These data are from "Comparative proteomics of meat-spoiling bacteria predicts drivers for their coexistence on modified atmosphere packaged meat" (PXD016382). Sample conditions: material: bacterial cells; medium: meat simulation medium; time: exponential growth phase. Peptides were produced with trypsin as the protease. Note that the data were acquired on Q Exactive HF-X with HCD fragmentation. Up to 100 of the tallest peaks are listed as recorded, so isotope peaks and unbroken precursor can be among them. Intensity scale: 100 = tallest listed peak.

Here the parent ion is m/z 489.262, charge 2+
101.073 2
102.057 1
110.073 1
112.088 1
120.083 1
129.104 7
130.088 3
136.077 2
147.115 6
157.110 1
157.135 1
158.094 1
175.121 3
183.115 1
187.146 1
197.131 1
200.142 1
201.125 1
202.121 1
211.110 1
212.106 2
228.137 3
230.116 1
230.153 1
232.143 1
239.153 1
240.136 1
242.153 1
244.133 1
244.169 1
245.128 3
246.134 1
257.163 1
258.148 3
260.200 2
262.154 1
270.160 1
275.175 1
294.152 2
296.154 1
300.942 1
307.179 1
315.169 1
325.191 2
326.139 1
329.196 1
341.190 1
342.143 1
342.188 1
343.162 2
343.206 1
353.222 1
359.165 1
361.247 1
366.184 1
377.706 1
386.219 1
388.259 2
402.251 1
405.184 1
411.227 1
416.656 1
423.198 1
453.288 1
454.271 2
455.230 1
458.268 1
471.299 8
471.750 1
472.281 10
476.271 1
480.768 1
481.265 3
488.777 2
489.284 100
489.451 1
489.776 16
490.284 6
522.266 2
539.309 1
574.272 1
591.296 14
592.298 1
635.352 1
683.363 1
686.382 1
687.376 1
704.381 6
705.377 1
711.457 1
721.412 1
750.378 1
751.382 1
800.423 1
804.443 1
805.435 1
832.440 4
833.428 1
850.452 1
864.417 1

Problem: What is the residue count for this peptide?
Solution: Length: 8 residues.

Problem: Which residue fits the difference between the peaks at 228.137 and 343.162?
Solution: The residue mass of aspartate (D) is 115.027, which matches the gap of 115.025.

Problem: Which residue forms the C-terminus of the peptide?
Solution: Lysine, K.

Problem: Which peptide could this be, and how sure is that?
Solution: LNDIVEM(ox)K, 90%

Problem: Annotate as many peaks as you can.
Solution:
y1	147.12
y2	294.15
y3	423.20
y4	522.27
y5	635.35
y6	750.38
y7	864.42
b2	228.14
b3	343.16
y1-H2O	129.10
y1-NH3	130.09
y2-CH4SO	230.15
y3-H2O	405.18
y4-CH4SO	458.27
y6-CH4SO	686.38
y7-CH4SO	800.42
b2-NH3	211.11
b3-NH3	326.14
a2	200.14
a3	315.17
imm. E	102.06
y6 isotope	751.38
Probably co-isolated: RTAFDLQK/2 at m/z 489.78, with y2 275.18, b3 329.20, y3 388.26, b4 476.27, b5 591.30, b6 704.38, b7 832.44